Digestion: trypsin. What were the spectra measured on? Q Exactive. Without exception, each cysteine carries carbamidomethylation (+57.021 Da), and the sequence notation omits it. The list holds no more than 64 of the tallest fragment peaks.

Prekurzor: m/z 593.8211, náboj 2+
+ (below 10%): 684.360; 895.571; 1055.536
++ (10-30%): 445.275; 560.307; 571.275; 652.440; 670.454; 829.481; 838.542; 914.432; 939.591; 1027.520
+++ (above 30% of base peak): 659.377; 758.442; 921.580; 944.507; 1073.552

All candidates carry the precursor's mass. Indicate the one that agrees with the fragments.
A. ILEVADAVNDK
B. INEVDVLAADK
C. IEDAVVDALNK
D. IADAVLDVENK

Selected: C, IEDAVVDALNK. Compare the matched b and y ions: 1 for A, 2 for B, 7 for C and 1 for D.

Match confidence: near certain
Fragment assignments: 445.28 (y4), 560.31 (y5), 659.38 (y6), 758.44 (y7), 829.48 (y8), 944.51 (y9), 1073.55 (y10), 1055.54 (y10-H2O)